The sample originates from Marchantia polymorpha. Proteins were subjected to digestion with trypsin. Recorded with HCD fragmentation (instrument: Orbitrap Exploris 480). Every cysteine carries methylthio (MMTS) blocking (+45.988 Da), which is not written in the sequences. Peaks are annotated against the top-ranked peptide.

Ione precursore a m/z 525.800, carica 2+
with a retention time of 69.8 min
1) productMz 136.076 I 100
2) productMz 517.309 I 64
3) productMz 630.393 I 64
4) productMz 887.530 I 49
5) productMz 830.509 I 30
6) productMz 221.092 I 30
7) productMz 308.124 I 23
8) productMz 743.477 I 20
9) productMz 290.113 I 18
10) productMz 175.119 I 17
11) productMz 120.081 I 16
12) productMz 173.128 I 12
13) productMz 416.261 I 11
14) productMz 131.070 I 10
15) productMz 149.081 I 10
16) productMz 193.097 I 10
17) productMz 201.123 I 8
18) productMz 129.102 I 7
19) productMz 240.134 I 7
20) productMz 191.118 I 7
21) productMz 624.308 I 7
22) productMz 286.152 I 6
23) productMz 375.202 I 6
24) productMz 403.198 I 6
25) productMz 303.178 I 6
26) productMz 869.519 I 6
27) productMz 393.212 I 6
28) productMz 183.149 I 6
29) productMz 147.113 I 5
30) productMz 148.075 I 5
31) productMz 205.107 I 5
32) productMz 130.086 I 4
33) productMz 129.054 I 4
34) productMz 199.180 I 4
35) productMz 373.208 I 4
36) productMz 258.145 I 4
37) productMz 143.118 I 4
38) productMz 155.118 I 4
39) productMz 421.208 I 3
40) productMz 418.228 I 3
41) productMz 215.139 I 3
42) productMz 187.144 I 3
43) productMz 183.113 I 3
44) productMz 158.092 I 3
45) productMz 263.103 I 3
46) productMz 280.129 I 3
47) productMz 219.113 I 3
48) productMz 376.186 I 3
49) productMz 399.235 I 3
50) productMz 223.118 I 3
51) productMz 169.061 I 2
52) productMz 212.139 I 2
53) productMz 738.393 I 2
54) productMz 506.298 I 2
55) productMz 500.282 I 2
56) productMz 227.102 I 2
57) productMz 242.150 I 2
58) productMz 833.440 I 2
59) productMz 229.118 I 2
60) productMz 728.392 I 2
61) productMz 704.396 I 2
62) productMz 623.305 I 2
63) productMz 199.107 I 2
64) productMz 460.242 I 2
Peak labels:
y(1) +R 175.12
y(2) +Q 303.18
y(3) +L 416.26
y(4) +T 517.31
y(5) +I 630.39
y(6) +L 743.48
y(7) +S 830.51
y(8) +G 887.53
b(2) +YG 221.09
b(3) +S 308.12
b(4) +L 421.21
y(1)-NH3 158.09
y(2)-NH3 286.15
y(3)-NH3 399.24
y(4)-NH3 500.28
y(8)-H2O 869.52
b(3)-H2O 290.11
b(4)-H2O 403.20
a(2) 193.10
a(3) 280.13
a(4) 393.21
internal-SL-CO 173.13
internal-SL-H2O 183.11
internal-IT-CO 187.14
internal-SL 201.12
internal-IT 215.14
internal-GSL-H2O 240.13
internal-LQ 242.15
internal-GSL 258.15
Imm-Y 136.08
Ranked matches: {"YGSLITLQR": "99%"}
Chemical formula: C47H79N13O14 | Calculated monoisotopic mass: 1049.5869 Da | Matched intensity: 78% | Backbone bonds with an ion: 8 of 8 | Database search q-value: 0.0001 | Taxon: Marchantia polymorpha